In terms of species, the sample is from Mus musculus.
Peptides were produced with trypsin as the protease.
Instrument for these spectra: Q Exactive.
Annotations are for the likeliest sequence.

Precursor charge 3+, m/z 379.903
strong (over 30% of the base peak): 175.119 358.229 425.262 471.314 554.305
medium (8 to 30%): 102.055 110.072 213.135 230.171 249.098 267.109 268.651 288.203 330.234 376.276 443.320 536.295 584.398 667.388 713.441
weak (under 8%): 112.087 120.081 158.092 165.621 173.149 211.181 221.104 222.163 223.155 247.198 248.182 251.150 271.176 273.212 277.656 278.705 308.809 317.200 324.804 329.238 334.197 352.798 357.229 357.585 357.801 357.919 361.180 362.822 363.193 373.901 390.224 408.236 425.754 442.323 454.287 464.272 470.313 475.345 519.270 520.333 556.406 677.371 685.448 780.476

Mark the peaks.
| m/z | ion |
|---|---|
| 175.119 | y1 |
| 288.203 | y2 |
| 425.262 | y3 |
| 213.135 | y3 2+ |
| 554.305 | y4 |
| 277.656 | y4 2+ |
| 667.388 | y5 |
| 334.197 | y5 2+ |
| 780.476 | y6 |
| 358.229 | b1 |
| 471.314 | b2 |
| 584.398 | b3 |
| 713.441 | b4 |
| 425.754 | b5 2+ |
| 158.092 | y1-NH3 |
| 271.176 | y2-NH3 |
| 408.236 | y3-NH3 |
| 536.295 | y4-H2O |
| 268.651 | y4-H2O 2+ |
| 454.287 | b2-NH3 |
| 330.234 | a1 |
| 443.320 | a2 |
| 556.406 | a3 |
| 685.448 | a4 |
| 373.901 | precursor-H2O 3+ |
| 223.155 | internal HL-CO |
| 249.098 | internal EH-H2O |
| 251.150 | internal HL |
| 267.109 | internal EH |
| 102.055 | Imm-E |
| 110.072 | Imm-H |
| 112.087 | Imm-R-NH3 |
| 230.171 | intact tag |

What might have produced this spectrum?
(tmt)-QLIEHLR [very high]

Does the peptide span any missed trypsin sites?
Missed sites: 0.